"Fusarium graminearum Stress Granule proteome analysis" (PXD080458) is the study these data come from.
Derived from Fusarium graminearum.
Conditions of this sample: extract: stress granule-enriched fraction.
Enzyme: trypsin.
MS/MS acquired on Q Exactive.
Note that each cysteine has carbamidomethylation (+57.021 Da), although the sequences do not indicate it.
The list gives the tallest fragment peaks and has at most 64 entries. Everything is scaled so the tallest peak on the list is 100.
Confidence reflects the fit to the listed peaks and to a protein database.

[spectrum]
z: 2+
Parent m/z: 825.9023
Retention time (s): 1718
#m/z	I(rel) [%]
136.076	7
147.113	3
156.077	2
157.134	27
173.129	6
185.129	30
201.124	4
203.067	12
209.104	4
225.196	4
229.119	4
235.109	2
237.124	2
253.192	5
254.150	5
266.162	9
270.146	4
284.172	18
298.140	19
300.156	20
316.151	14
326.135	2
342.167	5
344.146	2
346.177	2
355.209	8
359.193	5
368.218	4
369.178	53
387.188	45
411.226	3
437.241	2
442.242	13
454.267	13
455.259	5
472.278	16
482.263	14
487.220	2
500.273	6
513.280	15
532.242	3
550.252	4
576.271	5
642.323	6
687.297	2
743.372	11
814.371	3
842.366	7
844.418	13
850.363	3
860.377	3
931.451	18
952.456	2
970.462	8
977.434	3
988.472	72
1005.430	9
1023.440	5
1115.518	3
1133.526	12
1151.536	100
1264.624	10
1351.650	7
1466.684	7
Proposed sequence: ALDSIYGSTTEASAHK [almost certain, 99%]
Mods: none | Chemical formula: C70H111N19O27 | Theoretical neutral mass: 1649.7897 Da | Error: +0.2 ppm | Backbone bonds with an ion: 14 of 15 | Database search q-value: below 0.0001 | Precursor neutral mass: 1649.790 Da | Residues whose order the peaks leave open: A1-L2
Marked peaks:
147.113,y1 +K
284.172,y2 +H
355.209,y3 +A
442.242,y4 +S
513.280,y5 +A
642.323,y6 +E
743.372,y7 +T
844.418,y8 +T
931.451,y9 +S
988.472,y10 +G
1151.536,y11 +Y
576.271,y11++
1264.624,y12 +I
1351.650,y13 +S
1466.684,y14 +D
185.129,b2 +AL
300.156,b3 +D
387.188,b4 +S
500.273,b5 +I
266.162,y2-H2O
970.462,y10-H2O
1133.526,y11-H2O
369.178,b4-H2O
482.263,b5-H2O
157.134,a2
359.193,a4
472.278,a5
173.129,int SI-CO
201.124,int SI
203.067,int DS
209.104,int AH
229.119,int LD
298.140,int LDS-H2O
316.151,int LDS
136.076,immonium Y